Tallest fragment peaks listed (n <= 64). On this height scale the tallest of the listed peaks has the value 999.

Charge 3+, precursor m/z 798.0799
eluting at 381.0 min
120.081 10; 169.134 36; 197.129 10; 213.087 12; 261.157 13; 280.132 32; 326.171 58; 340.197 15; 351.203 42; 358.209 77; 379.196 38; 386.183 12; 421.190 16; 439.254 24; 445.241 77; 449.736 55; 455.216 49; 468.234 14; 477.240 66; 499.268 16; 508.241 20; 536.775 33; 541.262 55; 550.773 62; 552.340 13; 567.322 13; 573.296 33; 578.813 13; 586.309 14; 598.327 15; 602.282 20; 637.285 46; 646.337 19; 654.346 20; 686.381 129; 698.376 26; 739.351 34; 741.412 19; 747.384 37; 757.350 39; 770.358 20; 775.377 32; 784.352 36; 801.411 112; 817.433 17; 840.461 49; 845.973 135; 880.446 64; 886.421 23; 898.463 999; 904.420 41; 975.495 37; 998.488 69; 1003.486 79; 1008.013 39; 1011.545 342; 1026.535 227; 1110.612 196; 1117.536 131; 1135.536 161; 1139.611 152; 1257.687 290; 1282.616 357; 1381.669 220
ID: [Gln->pyro-Glu]-QAPVEEFLTHFVLPDLQSPNK
Confidence: 99%
Close rivals: none in contention
Formula: C111H166N26O33; Calculated monoisotopic mass: 2391.2111 Da; Bonds covered: 16 of 20; From protein: Importin-beta N-terminal domain-containing protein (BN1205_063990, V4ZJA7); Precursor neutral mass: 2391.218 Da; Residues whose order the peaks leave open: Q1-P3, L8-T9, N20-K21
Assigned peaks:
* 261.157 = y(2)
* 358.209 = y(3)
* 445.241 = y(4)
* 573.296 = y(5)
* 686.381 = y(6)
* 801.411 = y(7)
* 898.463 = y(8)
* 449.736 = y(8)++
* 1011.545 = y(9)
* 1110.612 = y(10)
* 1257.687 = y(11)
* 280.132 = b(3)
* 379.196 = b(4)
* 508.241 = b(5)
* 637.285 = b(6)
* 784.352 = b(7)
* 998.488 = b(9)
* 1135.536 = b(10)
* 1282.616 = b(11)
* 1381.669 = b(12)
* 340.197 = y(3)-H2O
* 880.446 = y(8)-H2O
* 1117.536 = b(10)-H2O
* 351.203 = a(4)
* 169.134 = int(PV-CO)
* 197.129 = int(PV)
* 213.087 = int(PD)
* 326.171 = int(PVE)
* 386.183 = int(THF)
* 439.254 = int(LPDL)
* 455.216 = int(PVEE)
* 499.268 = int(FLTH)
* 541.262 = int(PDLQS)
* 602.282 = int(PVEEF)
* 120.081 = immonium F

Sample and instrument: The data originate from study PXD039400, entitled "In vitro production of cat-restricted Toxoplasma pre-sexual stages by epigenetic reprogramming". The study covers Homo sapiens and Toxoplasma gondii RH. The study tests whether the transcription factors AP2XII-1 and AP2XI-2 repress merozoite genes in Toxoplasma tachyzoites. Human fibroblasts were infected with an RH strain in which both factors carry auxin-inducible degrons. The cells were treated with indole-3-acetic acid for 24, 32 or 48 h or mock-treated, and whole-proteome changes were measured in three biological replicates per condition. Protease for the digest: trypsin. Instrument = Q Exactive HF.